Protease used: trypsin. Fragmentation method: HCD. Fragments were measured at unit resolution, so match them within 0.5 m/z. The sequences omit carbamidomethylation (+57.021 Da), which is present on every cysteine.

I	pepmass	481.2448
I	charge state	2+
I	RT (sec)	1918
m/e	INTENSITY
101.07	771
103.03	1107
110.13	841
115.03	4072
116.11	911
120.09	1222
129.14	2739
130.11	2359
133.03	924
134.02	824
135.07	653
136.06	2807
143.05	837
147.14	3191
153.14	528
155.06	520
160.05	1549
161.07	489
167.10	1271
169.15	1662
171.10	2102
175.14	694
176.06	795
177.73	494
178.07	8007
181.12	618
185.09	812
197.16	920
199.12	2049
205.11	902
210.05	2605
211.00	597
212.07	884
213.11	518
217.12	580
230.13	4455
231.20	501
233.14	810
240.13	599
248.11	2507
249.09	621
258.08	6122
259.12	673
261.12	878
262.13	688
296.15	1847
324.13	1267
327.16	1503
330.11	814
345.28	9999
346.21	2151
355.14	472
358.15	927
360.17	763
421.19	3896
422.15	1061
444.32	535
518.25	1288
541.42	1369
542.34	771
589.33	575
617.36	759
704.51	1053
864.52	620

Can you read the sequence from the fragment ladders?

Converting the precursor at m/z 481.2448 (2+) to neutral mass gives 960.475 Da.

Reading the y ions from the C-terminus, with water plus a proton (19.018) as the start:
y1 147.14: +128.12 = K/Q
y2 248.11: +100.97 = T
y3 345.28: +97.17 = P
y4 444.32: +99.04 = V
y5 541.42: +97.10 = P
y6 704.51: +163.09 = Y
y7 864.52: +160.01 = C(+57.02)
Beyond the last y ion, up to the whole peptide (MH+): 96.96 = P

b series read N-terminus first; origin at a proton (1.007):
b2 258.08: +257.07 = a gap that may be A + W, or C(+57.02) + P, or E + K/Q, or R + T (this step gives no order)
b3 421.19: +163.11 = Y
b4 518.25: +97.06 = P
b5 617.36: +99.11 = V
Final b -> MH+ less water: 326.11 = a gap consistent with Y + Y

The peptide PCYPVPTK is the match, with a theoretical mass of 960.474 Da. The steps do not tell K from Q, so the letters chosen there are not shown by the ladders.

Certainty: very high, 99%
Ion assignments: 345.28 -> y_3+; 258.08 -> b_2+; 230.13 -> a_2+; 421.19 -> b_3+; 147.14 -> y_1+; 136.06 -> imm Y; 129.14 -> y_1-H2O+; 248.11 -> y_2+; 541.42 -> y_5+; 518.25 -> b_4+; 422.15 -> b_3+ isotope; 704.51 -> y_6+; 617.36 -> b_5+; 864.52 -> y_7+; 240.13 -> b_2-H2O+; 589.33 -> a_5+; 444.32 -> y_4+